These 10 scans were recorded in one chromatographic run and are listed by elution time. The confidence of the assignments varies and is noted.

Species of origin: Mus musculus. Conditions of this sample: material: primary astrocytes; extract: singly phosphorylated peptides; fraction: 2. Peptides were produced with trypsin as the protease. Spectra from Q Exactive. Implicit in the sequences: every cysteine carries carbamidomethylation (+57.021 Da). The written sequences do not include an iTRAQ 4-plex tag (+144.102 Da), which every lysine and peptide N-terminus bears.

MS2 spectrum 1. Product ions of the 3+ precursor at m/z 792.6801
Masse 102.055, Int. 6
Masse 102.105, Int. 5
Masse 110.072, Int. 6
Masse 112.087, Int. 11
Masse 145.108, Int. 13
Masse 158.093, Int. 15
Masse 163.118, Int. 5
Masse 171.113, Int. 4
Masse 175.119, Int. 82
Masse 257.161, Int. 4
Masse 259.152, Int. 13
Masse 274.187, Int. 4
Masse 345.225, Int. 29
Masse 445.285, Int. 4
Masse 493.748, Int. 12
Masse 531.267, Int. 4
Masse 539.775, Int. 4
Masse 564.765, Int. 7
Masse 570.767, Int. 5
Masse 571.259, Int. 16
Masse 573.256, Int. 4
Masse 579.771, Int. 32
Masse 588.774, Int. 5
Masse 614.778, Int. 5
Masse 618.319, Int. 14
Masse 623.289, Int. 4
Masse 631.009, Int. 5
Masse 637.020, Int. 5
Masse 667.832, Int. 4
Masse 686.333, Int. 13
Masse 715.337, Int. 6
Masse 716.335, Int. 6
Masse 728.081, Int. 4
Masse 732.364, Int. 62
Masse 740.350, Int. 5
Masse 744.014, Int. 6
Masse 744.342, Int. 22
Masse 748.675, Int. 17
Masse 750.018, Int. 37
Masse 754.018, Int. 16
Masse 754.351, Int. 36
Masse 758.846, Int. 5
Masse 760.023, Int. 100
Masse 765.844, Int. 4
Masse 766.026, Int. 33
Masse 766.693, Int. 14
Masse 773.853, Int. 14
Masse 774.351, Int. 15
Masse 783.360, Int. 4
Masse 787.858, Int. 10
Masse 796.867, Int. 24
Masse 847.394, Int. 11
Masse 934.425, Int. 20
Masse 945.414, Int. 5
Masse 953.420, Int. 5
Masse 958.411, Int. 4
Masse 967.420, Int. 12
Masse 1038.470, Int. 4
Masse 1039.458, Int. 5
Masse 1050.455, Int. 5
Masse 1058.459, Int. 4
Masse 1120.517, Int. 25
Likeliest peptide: NSS(ph)RDSGRGDSVSDNGSEAVR - 50%; or NS(ph)SRDSGRGDSVSDNGSEAVR - 50%
These differ only in where the modification sits.
What each peak is (first sequence): y1 = 175.12; y2 = 274.19; y3 = 345.23; y6 = 618.32; y7 = 732.36; y8 = 847.39; y9 = 934.43; y11 = 1120.52; y16++ = 796.87; b1 = 259.15; y1-NH3 = 158.09; y2-NH3 = 257.16; y7-NH3 = 715.34; y15-H2O++ = 744.34; y16-H2O++ = 787.86; y20-H2O++ = 1050.46; b5-H3PO4 = 686.33; b8-H3PO4++ = 493.75; b10-H3PO4++ = 579.77; b11-H3PO4++ = 623.29; b13-H3PO4++ = 716.34; b14-H3PO4++ = 773.85; b18-H3PO4++ = 967.42; precursor-H3PO4+++ = 760.02; int. AV = 171.11; E immonium = 102.06; R-NH3 immonium = 112.09; tag ion = 145.11; b14-H3PO4++ isotope = 774.35

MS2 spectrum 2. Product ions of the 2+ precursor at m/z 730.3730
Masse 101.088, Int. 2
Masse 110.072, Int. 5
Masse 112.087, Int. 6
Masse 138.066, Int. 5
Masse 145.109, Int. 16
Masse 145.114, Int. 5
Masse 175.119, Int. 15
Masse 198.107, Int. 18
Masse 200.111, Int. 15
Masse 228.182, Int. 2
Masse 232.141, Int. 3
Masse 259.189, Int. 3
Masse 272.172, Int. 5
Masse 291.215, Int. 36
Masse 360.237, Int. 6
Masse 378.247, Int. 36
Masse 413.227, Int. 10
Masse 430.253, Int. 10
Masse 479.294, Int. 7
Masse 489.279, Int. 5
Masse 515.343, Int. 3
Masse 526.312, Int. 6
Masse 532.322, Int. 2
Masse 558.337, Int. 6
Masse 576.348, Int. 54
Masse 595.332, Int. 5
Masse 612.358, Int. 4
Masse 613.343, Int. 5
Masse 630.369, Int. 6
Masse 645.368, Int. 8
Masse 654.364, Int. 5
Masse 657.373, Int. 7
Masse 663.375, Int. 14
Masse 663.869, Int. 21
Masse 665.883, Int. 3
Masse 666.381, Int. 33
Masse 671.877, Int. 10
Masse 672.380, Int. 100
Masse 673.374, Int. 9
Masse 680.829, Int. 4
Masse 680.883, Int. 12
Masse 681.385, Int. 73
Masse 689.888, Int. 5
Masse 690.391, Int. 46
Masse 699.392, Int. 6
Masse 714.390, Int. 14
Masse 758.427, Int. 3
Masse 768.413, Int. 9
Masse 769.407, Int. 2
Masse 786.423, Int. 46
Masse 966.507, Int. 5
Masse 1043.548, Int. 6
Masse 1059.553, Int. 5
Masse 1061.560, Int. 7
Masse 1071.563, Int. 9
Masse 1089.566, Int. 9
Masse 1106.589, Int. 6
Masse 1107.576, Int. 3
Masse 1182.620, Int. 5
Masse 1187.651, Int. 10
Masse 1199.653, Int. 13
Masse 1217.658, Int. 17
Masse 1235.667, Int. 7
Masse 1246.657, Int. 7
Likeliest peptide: REISS(ph)SPTSK - 55%; or REISSS(ph)PTSK - 45%
These differ only in where the modification sits.
What each peak is (first sequence): y1 = 291.22; y2 = 378.25; y3 = 479.29; y4 = 576.35; y5 = 663.38; b2 = 430.25; b4 = 630.37; y2-H2O = 360.24; y4-H2O = 558.34; y5-H2O = 645.37; y9-H3PO4 = 1061.56; b2-NH3 = 413.23; b3-NH3 = 526.31; b4-H2O = 612.36; b4-NH3 = 613.34; b5-H3PO4 = 699.39; b6-H3PO4 = 786.42; b9-H3PO4 = 1071.56; a3 = 515.34; precursor-H3PO4++ = 681.39; R-NH3 immonium = 112.09; tag ion = 145.11

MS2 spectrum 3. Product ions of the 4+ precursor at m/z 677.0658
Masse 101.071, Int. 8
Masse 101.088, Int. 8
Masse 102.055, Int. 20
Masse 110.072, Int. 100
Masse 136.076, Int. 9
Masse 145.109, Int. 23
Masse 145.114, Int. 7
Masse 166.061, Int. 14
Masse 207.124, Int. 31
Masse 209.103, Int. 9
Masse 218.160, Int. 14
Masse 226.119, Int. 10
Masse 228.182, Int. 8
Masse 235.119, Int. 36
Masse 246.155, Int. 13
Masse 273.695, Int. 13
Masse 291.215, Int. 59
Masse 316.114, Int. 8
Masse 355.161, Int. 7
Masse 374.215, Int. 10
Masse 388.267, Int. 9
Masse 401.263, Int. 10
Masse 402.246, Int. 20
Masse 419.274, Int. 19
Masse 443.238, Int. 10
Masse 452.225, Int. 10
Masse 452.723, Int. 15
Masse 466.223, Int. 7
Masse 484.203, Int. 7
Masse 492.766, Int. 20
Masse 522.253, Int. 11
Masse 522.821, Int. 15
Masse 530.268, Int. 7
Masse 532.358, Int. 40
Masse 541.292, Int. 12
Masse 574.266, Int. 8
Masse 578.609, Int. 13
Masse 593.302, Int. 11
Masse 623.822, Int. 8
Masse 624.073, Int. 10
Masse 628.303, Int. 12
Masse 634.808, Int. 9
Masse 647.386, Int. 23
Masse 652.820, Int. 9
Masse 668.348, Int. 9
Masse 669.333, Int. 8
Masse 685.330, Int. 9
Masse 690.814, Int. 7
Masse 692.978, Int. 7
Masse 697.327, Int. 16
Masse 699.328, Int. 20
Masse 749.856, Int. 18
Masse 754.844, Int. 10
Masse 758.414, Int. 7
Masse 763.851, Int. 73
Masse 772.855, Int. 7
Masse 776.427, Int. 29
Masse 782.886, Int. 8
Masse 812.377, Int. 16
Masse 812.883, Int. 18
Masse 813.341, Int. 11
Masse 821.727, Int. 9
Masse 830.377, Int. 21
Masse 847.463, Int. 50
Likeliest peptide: TQS(ph)SGQDGRPQEEPHAEDLQK - 75%; or TQSS(ph)GQDGRPQEEPHAEDLQK - 25%
These differ only in where the modification sits.
What each peak is (first sequence): y1 = 291.22; y2 = 419.27; y3 = 532.36; y4 = 647.39; y5 = 776.43; y6 = 847.46; y7++ = 492.77; y8++ = 541.29; y12++ = 782.89; y14+++ = 593.30; b1 = 246.16; b2 = 374.22; y2-H2O = 401.26; y2-NH3 = 402.25; y5-H2O = 758.41; b3-H3PO4 = 443.24; b4-H3PO4 = 530.27; b7-H3PO4 = 830.38; b11-H3PO4++ = 634.81; b12-H3PO4++ = 699.33; b13-H3PO4++ = 763.85; b14-H3PO4++ = 812.38; a1 = 218.16; int. PH-CO = 207.12; int. HA = 209.10; int. PQ = 226.12; int. PH = 235.12; int. AED = 316.11; int. PQE = 355.16; int. PQEE = 484.20; Q immonium = 101.07; E immonium = 102.06; H immonium = 110.07; tag ion = 145.11; b14-H3PO4++ isotope = 812.88

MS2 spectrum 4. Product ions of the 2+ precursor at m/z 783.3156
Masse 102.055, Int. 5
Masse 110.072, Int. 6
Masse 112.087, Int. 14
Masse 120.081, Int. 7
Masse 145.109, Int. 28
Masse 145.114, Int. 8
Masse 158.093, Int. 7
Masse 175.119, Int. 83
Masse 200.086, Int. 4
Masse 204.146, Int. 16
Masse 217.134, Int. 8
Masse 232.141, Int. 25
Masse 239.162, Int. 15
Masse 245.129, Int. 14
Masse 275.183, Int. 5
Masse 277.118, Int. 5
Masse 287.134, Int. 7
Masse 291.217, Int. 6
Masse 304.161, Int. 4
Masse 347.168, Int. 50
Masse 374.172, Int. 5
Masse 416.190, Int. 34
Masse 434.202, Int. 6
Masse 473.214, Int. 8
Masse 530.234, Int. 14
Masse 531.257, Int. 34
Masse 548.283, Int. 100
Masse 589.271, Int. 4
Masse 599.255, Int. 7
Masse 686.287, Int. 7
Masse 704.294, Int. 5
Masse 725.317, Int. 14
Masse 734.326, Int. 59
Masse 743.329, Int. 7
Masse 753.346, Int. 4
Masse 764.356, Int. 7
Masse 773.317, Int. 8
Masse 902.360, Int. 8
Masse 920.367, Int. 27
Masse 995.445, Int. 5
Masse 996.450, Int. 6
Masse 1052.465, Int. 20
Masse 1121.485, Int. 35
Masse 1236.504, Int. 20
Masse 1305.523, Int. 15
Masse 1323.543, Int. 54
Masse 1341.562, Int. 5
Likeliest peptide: SDS(ph)GGSSSEPFER - 99%
What each peak is: y1 = 175.12; y2 = 304.16; y4 = 548.28; y6 = 764.36; y9 = 995.45; y10 = 1052.47; b1 = 232.14; b2 = 347.17; y1-NH3 = 158.09; y2-NH3 = 287.13; y3-NH3 = 434.20; y4-NH3 = 531.26; y6-NH3++ = 374.17; y11-H3PO4 = 1121.49; y12-H3PO4 = 1236.50; b3-H3PO4 = 416.19; b4-H3PO4 = 473.21; b5-H3PO4 = 530.23; b7-H3PO4 = 704.29; b9-H3PO4 = 920.37; a1 = 204.15; precursor-H3PO4++ = 734.33; int. PF-CO = 217.13; int. PF = 245.13; int. FE = 277.12; E immonium = 102.06; R-NH3 immonium = 112.09; F immonium = 120.08; tag ion = 145.11; y9 isotope = 996.45

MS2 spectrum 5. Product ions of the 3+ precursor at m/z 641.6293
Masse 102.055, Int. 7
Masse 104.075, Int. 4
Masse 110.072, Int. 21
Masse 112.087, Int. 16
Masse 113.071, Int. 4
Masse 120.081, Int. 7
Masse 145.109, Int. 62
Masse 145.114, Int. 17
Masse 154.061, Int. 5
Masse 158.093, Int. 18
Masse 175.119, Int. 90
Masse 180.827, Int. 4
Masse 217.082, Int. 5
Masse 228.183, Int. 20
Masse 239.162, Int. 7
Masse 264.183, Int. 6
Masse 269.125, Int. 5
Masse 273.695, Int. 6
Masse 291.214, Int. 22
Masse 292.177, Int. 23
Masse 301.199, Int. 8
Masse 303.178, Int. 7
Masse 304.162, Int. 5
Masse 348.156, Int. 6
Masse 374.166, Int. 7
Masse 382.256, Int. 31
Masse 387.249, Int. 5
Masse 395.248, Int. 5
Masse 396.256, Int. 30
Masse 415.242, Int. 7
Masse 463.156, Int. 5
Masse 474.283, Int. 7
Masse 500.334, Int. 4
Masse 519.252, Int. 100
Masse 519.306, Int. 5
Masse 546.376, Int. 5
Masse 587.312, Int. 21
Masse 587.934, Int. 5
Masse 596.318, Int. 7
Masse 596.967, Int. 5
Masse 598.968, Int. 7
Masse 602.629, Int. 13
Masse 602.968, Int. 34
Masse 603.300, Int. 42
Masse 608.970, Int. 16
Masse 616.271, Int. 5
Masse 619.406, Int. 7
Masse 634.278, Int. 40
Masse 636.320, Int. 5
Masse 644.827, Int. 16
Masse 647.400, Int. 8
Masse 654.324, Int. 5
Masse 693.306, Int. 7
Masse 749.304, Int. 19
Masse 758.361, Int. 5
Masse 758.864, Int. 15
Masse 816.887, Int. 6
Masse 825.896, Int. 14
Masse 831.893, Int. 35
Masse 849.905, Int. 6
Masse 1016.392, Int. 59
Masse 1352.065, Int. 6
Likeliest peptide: FLNKSS(ph)EDDGASER - 65%; or FLNKS(ph)SEDDGASER - 30%
These differ only in where the modification sits.
What each peak is (first sequence): y1 = 175.12; y2 = 304.16; y5 = 519.25; y6 = 634.28; y7 = 749.30; b1 = 292.18; b3 = 519.31; b4++ = 396.26; y1-NH3 = 158.09; y3-NH3 = 374.17; y6-H2O = 616.27; b2-H2O = 387.25; b6-H3PO4++ = 474.28; b8-H3PO4++ = 596.32; b13-H3PO4++ = 825.90; a1 = 264.18; precursor-H3PO4+++ = 608.97; int. SE = 217.08; int. LNK = 500.33; E immonium = 102.06; R-NH3 immonium = 112.09; F immonium = 120.08; tag ion = 145.11

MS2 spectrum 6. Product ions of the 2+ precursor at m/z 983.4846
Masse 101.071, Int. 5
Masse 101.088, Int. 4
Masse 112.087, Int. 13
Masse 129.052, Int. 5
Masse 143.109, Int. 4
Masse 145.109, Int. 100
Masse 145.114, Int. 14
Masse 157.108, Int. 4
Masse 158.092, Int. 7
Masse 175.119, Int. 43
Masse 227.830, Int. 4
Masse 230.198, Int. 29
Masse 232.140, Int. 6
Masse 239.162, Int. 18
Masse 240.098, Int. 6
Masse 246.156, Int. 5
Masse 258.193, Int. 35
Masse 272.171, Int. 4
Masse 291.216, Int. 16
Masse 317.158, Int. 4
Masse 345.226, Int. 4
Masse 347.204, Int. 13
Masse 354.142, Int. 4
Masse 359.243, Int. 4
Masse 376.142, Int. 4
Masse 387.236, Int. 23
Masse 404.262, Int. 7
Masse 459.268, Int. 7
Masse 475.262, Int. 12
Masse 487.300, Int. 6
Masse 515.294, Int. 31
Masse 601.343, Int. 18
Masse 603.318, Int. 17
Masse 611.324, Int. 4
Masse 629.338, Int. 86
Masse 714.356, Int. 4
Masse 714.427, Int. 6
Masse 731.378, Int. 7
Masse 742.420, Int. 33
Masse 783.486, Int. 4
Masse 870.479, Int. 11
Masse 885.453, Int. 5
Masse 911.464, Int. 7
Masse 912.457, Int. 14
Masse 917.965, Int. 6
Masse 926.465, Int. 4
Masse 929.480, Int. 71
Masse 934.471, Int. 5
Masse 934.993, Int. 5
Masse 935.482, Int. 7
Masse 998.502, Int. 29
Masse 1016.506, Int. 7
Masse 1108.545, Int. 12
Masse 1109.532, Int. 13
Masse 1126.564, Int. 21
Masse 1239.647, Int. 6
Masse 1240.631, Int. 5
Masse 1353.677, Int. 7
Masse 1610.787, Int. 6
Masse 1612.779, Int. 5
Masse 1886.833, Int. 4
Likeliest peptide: IEQNLQS(ph)PTQQQTAR - 99%
What each peak is: y1 = 175.12; y2 = 246.16; y3 = 347.20; y4 = 475.26; y5 = 603.32; y6 = 731.38; y8 = 929.48; b1 = 258.19; b2 = 387.24; b3 = 515.29; b4 = 629.34; b5 = 742.42; b6 = 870.48; y1-H2O = 157.11; y1-NH3 = 158.09; y6-NH3 = 714.36; y8-H2O = 911.46; y8-NH3 = 912.46; y9-H3PO4 = 998.50; y10-H3PO4 = 1126.56; y11-H3PO4 = 1239.65; y12-H3PO4 = 1353.68; y14-H3PO4 = 1610.79; b4-H2O = 611.32; a1 = 230.20; a2 = 359.24; a3 = 487.30; a4 = 601.34; a5 = 714.43; Q immonium = 101.07; R-NH3 immonium = 112.09; tag ion = 145.11

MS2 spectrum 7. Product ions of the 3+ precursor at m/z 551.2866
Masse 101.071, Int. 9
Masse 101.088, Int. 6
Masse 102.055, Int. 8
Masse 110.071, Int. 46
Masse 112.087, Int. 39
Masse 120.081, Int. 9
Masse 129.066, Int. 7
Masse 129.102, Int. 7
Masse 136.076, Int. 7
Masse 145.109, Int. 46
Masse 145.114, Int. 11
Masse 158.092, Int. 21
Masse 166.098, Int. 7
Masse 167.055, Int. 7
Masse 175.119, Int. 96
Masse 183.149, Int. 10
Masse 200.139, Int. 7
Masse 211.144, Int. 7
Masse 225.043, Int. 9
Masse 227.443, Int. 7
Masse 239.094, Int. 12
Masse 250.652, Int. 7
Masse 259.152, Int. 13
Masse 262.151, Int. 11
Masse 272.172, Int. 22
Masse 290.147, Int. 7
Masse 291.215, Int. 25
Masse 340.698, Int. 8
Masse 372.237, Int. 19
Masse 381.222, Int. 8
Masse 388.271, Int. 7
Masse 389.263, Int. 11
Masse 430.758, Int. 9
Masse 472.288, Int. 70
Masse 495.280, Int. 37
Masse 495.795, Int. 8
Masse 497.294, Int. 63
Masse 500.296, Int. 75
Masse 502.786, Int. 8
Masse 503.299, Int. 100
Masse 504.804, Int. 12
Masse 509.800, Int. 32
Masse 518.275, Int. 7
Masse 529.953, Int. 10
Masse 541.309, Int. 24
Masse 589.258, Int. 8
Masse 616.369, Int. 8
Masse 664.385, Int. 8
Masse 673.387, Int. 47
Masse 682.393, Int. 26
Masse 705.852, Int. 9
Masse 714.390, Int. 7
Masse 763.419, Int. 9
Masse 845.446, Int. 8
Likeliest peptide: NLQPLM(ox)RS(ph)PISR - 99%
What each peak is: y1 = 175.12; y2 = 262.15; y4 = 472.29; b1 = 259.15; b2 = 372.24; b3 = 500.30; y1-NH3 = 158.09; y5-H3PO4 = 541.31; precursor-CH4SO+++ = 529.95; Q immonium = 101.07; R-NH3 immonium = 112.09; tag ion = 145.11

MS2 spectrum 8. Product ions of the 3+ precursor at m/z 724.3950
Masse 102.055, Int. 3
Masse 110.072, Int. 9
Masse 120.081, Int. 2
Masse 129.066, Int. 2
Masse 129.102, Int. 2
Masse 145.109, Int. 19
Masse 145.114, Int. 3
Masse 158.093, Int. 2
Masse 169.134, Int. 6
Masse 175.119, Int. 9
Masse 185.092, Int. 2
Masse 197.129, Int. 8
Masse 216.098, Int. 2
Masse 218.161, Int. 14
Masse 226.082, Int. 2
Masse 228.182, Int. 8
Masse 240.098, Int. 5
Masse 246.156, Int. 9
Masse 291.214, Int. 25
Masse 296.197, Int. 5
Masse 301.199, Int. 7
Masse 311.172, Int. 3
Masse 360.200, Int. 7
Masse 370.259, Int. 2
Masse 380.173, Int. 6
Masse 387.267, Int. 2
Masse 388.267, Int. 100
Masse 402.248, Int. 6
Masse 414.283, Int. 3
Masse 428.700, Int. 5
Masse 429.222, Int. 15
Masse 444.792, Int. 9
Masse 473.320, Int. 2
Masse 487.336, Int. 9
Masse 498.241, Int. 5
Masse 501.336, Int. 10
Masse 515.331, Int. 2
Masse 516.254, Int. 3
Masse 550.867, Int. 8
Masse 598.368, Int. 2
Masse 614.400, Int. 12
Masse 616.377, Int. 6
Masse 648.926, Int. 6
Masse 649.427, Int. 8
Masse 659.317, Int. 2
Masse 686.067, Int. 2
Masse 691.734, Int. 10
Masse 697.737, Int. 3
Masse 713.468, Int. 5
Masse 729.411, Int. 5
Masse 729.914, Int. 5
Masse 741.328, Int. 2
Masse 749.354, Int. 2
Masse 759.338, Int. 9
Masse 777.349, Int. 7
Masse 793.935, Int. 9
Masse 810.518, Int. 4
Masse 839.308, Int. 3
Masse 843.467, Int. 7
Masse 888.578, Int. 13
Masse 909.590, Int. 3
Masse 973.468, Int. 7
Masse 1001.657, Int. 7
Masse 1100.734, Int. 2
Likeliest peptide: TNS(ph)SSSSPVVLKEVPK - 65%; or TNSSSSS(ph)PVVLKEVPK - 20%; or TNSS(ph)SSSPVVLKEVPK - 5%; or TNSSSS(ph)SPVVLKEVPK - 5%
These differ only in where the modification sits.
What each peak is (first sequence): y1 = 291.21; y2 = 388.27; y3 = 487.34; y4 = 616.38; y5 = 888.58; y5++ = 444.79; y6 = 1001.66; y6++ = 501.34; y7 = 1100.73; y7++ = 550.87; y9++ = 648.93; b1 = 246.16; b2 = 360.20; y2-H2O = 370.26; y4-H2O = 598.37; b3-H3PO4 = 429.22; b4-H3PO4 = 516.25; b7-H3PO4 = 777.35; b9-H3PO4 = 973.47; b12-H3PO4++ = 729.41; b13-H3PO4++ = 793.94; b14-H3PO4++ = 843.47; a1 = 218.16; precursor-H3PO4+++ = 691.73; int. PV-CO = 169.13; int. SP = 185.09; int. PV = 197.13; int. PVV = 296.20; int. KE = 402.25; int. LKE = 515.33; int. VLKE = 614.40; int. PVVLKE = 810.52; E immonium = 102.06; tag ion = 145.11; y9++ isotope = 649.43; b12-H3PO4++ isotope = 729.91

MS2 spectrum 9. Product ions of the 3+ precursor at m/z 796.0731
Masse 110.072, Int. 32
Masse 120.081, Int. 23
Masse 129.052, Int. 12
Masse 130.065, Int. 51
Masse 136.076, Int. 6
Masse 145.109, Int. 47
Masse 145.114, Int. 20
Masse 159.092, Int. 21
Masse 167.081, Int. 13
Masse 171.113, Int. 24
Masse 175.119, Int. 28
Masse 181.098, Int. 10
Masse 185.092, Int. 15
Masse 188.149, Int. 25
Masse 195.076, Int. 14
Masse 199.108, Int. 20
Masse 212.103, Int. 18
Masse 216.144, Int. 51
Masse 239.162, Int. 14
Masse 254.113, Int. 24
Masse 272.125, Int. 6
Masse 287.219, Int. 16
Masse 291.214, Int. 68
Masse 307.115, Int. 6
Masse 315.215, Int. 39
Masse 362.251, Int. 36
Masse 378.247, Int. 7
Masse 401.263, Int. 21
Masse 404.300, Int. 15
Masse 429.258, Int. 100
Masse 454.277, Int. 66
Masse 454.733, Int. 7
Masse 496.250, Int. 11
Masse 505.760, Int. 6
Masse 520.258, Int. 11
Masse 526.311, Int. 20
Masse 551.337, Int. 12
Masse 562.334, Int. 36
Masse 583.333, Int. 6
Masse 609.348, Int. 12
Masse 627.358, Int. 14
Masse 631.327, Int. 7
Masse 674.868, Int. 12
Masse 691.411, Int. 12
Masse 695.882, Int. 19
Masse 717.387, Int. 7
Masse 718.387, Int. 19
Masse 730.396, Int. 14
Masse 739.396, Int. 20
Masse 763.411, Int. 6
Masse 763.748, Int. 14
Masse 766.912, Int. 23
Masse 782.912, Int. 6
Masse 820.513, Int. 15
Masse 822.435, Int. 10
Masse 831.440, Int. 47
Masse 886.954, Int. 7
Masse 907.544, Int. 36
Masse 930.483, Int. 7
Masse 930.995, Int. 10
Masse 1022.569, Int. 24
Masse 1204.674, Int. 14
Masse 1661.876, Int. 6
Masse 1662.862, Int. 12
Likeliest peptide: AVNPTPSSWS(ph)LDSGKEAK - 90%; or AVNPTPSS(ph)WSLDSGKEAK - 10%
These differ only in where the modification sits.
What each peak is (first sequence): y1 = 291.21; y2 = 362.25; y5 = 820.51; y6 = 907.54; y6++ = 454.28; y7 = 1022.57; b1 = 216.14; b2 = 315.22; b3 = 429.26; b4 = 526.31; b5 = 627.36; y9-H3PO4 = 1204.67; y10-H3PO4++ = 695.88; y11-H3PO4++ = 739.40; y12-H3PO4++ = 782.91; y13-H3PO4 = 1661.88; y13-H3PO4++ = 831.44; y15-H3PO4++ = 930.48; b5-H2O = 609.35; a1 = 188.15; a2 = 287.22; a3 = 401.26; precursor-H3PO4+++ = 763.41; int. PS-H2O = 167.08; int. PT-CO = 171.11; int. PT-H2O = 181.10; int. PS = 185.09; int. PT = 199.11; int. NP = 212.10; int. PSS-H2O = 254.11; int. PSS = 272.13; W immonium = 159.09; tag ion = 145.11; precursor-H3PO4+++ isotope = 763.75

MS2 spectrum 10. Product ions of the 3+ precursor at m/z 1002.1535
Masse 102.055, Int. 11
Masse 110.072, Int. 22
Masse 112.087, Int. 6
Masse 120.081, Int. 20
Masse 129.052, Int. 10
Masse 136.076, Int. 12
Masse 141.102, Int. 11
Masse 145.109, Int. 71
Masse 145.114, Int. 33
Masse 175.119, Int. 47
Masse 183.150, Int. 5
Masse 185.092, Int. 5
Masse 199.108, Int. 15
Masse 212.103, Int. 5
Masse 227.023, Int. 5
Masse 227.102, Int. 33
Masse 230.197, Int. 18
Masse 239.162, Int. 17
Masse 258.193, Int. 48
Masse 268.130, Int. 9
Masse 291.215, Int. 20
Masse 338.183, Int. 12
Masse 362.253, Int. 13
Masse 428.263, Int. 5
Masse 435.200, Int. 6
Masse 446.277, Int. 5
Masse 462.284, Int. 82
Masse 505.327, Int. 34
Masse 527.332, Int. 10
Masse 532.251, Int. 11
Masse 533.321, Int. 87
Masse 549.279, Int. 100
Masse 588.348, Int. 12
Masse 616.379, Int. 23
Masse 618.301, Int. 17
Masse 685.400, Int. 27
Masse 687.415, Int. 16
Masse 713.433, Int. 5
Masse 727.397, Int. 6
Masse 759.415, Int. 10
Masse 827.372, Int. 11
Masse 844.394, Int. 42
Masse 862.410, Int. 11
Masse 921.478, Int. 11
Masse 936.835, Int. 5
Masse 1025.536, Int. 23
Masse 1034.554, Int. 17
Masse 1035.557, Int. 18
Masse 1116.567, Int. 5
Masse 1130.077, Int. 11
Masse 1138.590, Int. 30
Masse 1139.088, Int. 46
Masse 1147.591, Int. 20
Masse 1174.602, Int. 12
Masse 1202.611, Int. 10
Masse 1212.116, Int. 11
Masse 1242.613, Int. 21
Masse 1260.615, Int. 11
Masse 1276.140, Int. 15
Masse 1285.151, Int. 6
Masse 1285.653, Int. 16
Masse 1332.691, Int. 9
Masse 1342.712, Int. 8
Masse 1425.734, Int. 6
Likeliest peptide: LFGAPEPS(ph)TIARSLPTTVPES(ph)PNYR - 50%; or LFGAPEPST(ph)IARSLPTTVPES(ph)PNYR - 20%; or LFGAPEPSTIARS(ph)LPTTVPES(ph)PNYR - 20%
These differ only in where the modification sits.
What each peak is (first sequence): y1 = 175.12; y2 = 338.18; y4 = 549.28; b1 = 258.19; b3 = 462.28; b4 = 533.32; b6 = 759.42; y3-NH3 = 435.20; y4-NH3 = 532.25; y5-H3PO4 = 618.30; y7-H3PO4 = 844.39; y11-H3PO4 = 1242.61; b13-H3PO4++ = 727.40; b23-H3PO4++ = 1285.15; a1 = 230.20; a4 = 505.33; int. PT = 199.11; int. PN = 212.10; int. PE = 227.10; int. IARS = 428.26; E immonium = 102.06; R-NH3 immonium = 112.09; F immonium = 120.08; Y immonium = 136.08; tag ion = 145.11; b23-H3PO4++ isotope = 1285.65